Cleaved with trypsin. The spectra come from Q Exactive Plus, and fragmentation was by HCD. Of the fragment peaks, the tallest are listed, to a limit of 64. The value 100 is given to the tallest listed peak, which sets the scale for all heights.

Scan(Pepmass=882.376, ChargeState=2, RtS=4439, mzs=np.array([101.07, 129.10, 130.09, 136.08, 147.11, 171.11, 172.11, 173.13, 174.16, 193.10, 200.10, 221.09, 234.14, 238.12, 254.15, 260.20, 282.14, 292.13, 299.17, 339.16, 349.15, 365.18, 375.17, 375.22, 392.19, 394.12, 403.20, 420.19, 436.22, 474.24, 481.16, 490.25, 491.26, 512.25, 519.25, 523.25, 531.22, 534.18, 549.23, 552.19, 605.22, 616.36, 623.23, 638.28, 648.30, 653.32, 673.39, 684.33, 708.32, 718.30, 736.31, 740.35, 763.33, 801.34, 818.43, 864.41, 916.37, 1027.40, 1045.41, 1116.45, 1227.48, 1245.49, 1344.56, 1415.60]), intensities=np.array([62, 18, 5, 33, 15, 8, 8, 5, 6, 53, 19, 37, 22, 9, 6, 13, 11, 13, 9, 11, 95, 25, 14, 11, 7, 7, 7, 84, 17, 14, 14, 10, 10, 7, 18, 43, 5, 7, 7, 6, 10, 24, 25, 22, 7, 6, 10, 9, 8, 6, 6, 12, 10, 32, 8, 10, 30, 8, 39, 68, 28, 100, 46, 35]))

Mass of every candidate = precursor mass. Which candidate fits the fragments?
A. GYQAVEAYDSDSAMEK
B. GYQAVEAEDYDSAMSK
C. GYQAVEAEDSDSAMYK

Answer: B (GYQAVEAEDYDSAMSK). Matching the b and y ions to the spectrum gives 11 for A, 18 for B and 14 for C.

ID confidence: 99%
Annotated peaks: [(147.11, "y1+"), (234.14, "y2+"), (365.18, "y3+"), (436.22, "y4+"), (523.25, "y5+"), (638.28, "y6+"), (801.34, "y7+"), (916.37, "y8+"), (1045.41, "y9+"), (1116.45, "y10+"), (1245.49, "y11+"), (1344.56, "y12+"), (1415.60, "y13+"), (221.09, "b2+"), (349.15, "b3+"), (420.19, "b4+"), (519.25, "b5+"), (648.30, "b6+"), (129.10, "y1-H2O+"), (130.09, "y1-NH3+"), (1027.40, "y9-H2O+"), (1227.48, "y11-H2O+"), (763.33, "y14-H2O++"), (193.10, "a2+"), (392.19, "a4+"), (491.26, "a5+"), (171.11, "AV internal"), (172.11, "QA-CO internal"), (200.10, "QA internal"), (292.13, "YQ internal"), (299.17, "QAV internal"), (394.12, "DYD internal"), (481.16, "DYDS internal"), (101.07, "immonium Q"), (136.08, "immonium Y")]